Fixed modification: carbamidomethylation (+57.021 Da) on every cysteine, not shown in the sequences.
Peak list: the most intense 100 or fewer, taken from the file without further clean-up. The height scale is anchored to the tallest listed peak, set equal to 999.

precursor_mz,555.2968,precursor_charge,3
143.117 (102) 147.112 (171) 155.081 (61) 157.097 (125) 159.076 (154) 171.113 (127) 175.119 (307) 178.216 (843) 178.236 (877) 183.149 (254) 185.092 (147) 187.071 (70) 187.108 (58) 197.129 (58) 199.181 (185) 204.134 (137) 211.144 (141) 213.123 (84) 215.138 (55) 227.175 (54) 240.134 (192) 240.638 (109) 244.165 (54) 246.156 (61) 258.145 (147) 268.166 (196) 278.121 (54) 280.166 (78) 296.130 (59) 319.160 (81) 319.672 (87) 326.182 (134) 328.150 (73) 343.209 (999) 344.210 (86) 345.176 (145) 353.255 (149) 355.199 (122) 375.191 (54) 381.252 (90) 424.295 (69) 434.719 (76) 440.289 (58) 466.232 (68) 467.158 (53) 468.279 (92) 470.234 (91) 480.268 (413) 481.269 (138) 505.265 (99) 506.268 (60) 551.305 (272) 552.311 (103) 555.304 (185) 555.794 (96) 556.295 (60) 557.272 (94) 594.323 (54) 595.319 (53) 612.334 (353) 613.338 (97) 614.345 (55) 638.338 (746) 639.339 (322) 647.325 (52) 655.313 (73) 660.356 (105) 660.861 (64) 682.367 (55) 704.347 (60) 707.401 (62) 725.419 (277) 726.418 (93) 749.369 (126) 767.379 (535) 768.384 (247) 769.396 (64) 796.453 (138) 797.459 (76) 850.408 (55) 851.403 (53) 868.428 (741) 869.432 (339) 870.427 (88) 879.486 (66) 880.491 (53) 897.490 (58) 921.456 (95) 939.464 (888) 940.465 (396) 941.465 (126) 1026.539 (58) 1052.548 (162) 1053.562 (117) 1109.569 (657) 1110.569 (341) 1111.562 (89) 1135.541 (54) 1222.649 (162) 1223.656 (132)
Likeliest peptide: KESPLGLATESAHPAR, probability 0.99
Molecular formula: C71H118N22O24
Theoretical neutral mass: 1662.8689 Da
Mass error: -0.2 ppm
Matched intensity: 72%
Precursor neutral mass: 1662.869 Da
Order not shown by the fragments: K1-E2
Assignments:
  343.209 y3
  939.464 y9
  638.338 y6
  868.428 y8
  1109.569 y11
  767.379 y7
  480.268 y4
  940.465 y9 iso1
  612.334 b6
  1110.569 y11 iso1
  869.432 y8 iso1
  639.339 y6 iso1
  175.119 y1
  725.419 b7
  551.305 y5
  183.149 int PL-CO
  768.384 y7 iso1
  268.166 int PLG
  240.134 b2-H2O
  1052.548 y10
  1222.649 y12
  159.076 int SA
  185.092 int SP
  258.145 b2
  345.176 b3
  211.144 int PL
  796.453 b8
  481.269 y4 iso1
  326.182 y3-NH3
  1223.656 y12 iso1
  171.113 int LG
  749.369 y7-H2O
  941.465 y9 iso2
  157.097 int SP-CO
  355.199 int SPLG
  660.356 y13++
  552.311 y5 iso1
  143.117 int LG-CO
  505.265 b10-NH3++
  613.338 b6 iso1
  921.456 y9-H2O
  726.418 b7 iso1
  470.234 y9++
  381.252 int PLGL
  319.672 y6++
  344.210 y3 iso1
  797.459 b8 iso1
  434.719 y8++
  328.150 b3-NH3
  879.486 b9-H2O
  660.861 y13++ iso1
  707.401 b7-H2O
  246.156 y2
  1026.539 b10
  614.345 b6 iso2
  850.408 y8-H2O
  594.323 b6-H2O
  375.191 y7-H2O++
  880.491 b9-H2O iso1

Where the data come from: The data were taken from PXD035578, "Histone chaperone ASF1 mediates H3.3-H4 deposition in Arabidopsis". The analysed material came from Arabidopsis thaliana. The sample: strain: Col-0; method: IP-MS, 140 min gradient, Orbitrap. Enzyme used for proteolysis: trypsin. Ions fragmented via HCD.